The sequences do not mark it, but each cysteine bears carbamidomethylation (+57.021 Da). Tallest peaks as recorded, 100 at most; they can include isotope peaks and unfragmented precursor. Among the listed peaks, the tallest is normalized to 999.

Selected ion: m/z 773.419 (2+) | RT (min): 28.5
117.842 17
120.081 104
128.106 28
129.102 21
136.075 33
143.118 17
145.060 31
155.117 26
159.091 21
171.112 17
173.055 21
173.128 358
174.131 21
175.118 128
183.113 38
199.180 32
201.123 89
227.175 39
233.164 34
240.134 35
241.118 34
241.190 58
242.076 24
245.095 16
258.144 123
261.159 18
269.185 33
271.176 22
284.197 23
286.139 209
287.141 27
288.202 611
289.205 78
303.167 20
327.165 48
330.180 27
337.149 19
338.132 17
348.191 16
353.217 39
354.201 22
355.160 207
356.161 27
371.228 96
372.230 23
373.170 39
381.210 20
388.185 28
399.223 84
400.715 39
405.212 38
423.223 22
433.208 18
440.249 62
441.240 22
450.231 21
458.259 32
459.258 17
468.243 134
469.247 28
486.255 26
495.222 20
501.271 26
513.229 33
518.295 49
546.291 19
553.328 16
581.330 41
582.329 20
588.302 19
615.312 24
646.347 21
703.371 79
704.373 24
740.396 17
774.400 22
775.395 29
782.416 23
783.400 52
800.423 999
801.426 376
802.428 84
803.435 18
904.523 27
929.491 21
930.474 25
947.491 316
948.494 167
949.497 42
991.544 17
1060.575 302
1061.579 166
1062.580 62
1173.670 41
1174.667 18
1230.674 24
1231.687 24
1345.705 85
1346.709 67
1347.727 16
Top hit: SIN(+0.98)GILFPGGSVDLR, probability 99%
PTMs: deamidation on N3 | Calculated monoisotopic mass: 1544.8199 Da | Intensity explained: 80% | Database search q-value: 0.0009 | Protein match: Gamma-glutamyl hydrolase (GGH, Q92820) | Observed mass: 1544.823 Da
Fragment annotation:
m/z 175.118: y1
m/z 288.202: y2
m/z 646.347: y6
m/z 703.371: y7
m/z 800.423: y8
m/z 400.715: y8++
m/z 947.491: y9
m/z 1060.575: y10
m/z 1230.674: y12
m/z 1345.705: y13
m/z 201.123: b2
m/z 373.170: b4
m/z 486.255: b5
m/z 271.176: y2-NH3
m/z 782.416: y8-H2O
m/z 783.400: y8-NH3
m/z 183.113: b2-H2O
m/z 355.160: b4-H2O
m/z 468.243: b5-H2O
m/z 581.330: b6-H2O
m/z 173.128: a2
m/z 458.259: a5
m/z 143.118: internal GI-CO
m/z 145.060: internal GS
m/z 171.112: internal GI
m/z 173.055: internal N(+0.98)G
m/z 199.180: internal IL-CO
m/z 227.175: internal IL
m/z 233.164: internal LF-CO
m/z 261.159: internal LF
m/z 284.197: internal GIL
m/z 286.139: internal IN(+0.98)G
m/z 399.223: internal IN(+0.98)GI
m/z 513.229: internal PGGSVD
m/z 120.081: immonium F
m/z 174.131: a2 M+1
m/z 287.141: internal IN(+0.98)G M+1
m/z 289.205: y2 M+1
m/z 356.161: b4-H2O M+1
m/z 459.258: a5 M+1
m/z 469.247: b5-H2O M+1
m/z 582.329: b6-H2O M+1
m/z 704.373: y7 M+1
m/z 801.426: y8 M+1
m/z 802.428: y8 M+2
m/z 803.435: y8 M+3
m/z 948.494: y9 M+1
m/z 949.497: y9 M+2
m/z 1061.579: y10 M+1
m/z 1062.580: y10 M+2
m/z 1231.687: y12 M+1
m/z 1346.709: y13 M+1

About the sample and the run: The sample is from Homo sapiens. Conditions of this sample: run type: fraction series; strain: 143B osteosarcoma-derived cybrid; genotype: lacking mitochondrial MT-CO2 (Cox2); extract: blue-native gel slice, in-gel tryptic digest; fraction: 31. Proteins were digested with trypsin. Note that the data were acquired on Q Exactive with HCD fragmentation.